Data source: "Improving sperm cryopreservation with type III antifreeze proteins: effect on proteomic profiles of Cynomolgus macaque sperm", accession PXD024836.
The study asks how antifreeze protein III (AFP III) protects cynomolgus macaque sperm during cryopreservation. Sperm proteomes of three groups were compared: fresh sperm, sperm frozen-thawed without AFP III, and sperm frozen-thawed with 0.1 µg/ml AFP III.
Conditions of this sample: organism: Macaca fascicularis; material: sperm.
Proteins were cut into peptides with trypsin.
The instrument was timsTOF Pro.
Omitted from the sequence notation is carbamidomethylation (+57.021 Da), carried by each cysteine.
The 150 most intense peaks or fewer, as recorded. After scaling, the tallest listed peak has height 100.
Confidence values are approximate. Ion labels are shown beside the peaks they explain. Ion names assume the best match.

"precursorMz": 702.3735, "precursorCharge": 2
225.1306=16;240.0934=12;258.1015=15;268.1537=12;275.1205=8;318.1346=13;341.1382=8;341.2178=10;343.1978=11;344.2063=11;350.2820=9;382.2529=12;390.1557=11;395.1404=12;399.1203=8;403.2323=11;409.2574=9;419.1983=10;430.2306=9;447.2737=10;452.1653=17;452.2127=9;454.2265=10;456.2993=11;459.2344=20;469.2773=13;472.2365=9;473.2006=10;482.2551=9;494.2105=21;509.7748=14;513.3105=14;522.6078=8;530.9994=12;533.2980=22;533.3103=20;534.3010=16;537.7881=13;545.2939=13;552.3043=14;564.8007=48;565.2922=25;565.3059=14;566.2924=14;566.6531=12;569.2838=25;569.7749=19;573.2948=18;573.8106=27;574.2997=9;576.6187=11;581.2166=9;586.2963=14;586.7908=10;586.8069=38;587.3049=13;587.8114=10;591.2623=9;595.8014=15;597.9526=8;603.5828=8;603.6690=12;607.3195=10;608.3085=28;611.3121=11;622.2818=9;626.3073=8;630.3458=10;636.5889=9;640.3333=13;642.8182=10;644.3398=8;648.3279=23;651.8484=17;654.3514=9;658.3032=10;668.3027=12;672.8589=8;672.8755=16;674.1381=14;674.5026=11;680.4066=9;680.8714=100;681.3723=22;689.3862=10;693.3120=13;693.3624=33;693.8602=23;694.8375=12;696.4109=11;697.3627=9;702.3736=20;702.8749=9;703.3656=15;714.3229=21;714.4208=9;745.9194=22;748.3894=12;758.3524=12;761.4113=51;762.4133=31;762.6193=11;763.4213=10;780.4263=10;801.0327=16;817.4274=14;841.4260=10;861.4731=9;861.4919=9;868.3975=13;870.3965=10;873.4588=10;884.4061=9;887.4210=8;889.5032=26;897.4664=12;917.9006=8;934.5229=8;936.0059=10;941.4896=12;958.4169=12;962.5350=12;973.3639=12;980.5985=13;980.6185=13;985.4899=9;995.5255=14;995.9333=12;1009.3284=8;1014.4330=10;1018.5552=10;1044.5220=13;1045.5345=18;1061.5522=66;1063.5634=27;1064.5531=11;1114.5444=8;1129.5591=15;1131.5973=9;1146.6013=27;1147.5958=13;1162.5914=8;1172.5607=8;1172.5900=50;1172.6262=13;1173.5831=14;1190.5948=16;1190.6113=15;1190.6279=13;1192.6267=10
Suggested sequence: none found
Measured neutral mass: 1402.732 Da